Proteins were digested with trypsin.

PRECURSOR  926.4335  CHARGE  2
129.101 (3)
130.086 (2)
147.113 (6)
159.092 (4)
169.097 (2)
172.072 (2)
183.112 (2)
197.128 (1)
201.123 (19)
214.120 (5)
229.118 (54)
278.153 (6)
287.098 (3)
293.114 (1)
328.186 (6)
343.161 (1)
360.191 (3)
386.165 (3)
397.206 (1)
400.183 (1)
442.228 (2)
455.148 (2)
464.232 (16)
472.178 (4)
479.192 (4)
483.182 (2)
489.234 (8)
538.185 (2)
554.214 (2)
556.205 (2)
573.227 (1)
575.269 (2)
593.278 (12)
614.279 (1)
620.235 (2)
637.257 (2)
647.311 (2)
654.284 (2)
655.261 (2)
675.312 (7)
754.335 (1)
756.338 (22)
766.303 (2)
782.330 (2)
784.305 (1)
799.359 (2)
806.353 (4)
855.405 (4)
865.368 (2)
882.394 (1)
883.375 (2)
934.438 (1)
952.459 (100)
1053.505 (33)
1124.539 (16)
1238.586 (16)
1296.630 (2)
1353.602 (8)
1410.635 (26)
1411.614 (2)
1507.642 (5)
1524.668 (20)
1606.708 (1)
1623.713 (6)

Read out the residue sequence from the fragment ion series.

A precursor at m/z 926.4335 with charge 2+ means a neutral mass of 1850.852 Da.

With water plus a proton (19.018) as the starting point, the y ladder from the C-terminus reads:
y1 147.113: +128.095 = K
y2 278.153: +131.040 = M
y3 464.232: +186.079 = W
y4 593.278: +129.046 = E
y5 756.338: +163.060 = Y
y6 855.405: +99.067 = V
y7 952.459: +97.054 = P
y8 1053.505: +101.046 = T
y9 1124.539: +71.034 = A
y10 1238.586: +114.047 = N
y11 1353.602: +115.016 = D
y12 1410.635: +57.033 = G
y13 1524.668: +114.033 = N
Gap between the last y ion and the whole peptide (MH+): 327.19 = a gap, not read here

With a proton (1.007) as the starting point, the b ladder from the N-terminus reads:
b2 229.118: +228.111 = perhaps D + L/I, or E + V, or M + P (order unknown)
b3 328.186: +99.068 = V
b4 442.228: +114.042 = N
b6 614.279: +172.051 = perhaps D + G (order unknown)
b8 799.359: +185.080 = perhaps A + N, or G + Q (order unknown)

Sequence with mass gaps: [228.111]VNGDNATPVYEWMK.

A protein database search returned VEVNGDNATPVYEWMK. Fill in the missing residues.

VE accounts for the 228.111 gap (calc. 228.111).
Total: 1850.851 Da calculated, 1850.852 Da from the precursor.

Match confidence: 99%
Matched peaks: 952.459: y7 | 229.118: b2 | 1053.505: y8 | 1410.635: y12 | 756.338: y5 | 1524.668: y13 | 201.123: a2 | 1238.586: y10 | 464.232: y3 | 1124.539: y9 | 593.278: y4 | 1353.602: y11 | 489.234: PVYE internal | 675.312: PVYEW internal | 278.153: y2 | 328.186: b3 | 147.113: y1 | 214.120: VN internal | 1507.642: y13-NH3 | 855.405: y6 | 806.353: PVYEWM internal | 159.092: immonium W | 479.192: YEW internal | 287.098: NGD internal | 129.101: y1-H2O | 360.191: PVY internal | 386.165: VNGD internal | 130.086: y1-NH3 | 172.072: NG internal | 782.330: b8-NH3 | 799.359: b8 | 442.228: b4 | 883.375: b9-NH3 | 575.269: y4-H2O | 343.161: EVN internal | 1606.708: y14-NH3 | 400.183: EVNG internal | 197.128: PV internal | 882.394: b9-H2O | 754.335: y13-NH3²⁺ | 293.114: YE internal | 614.279: b6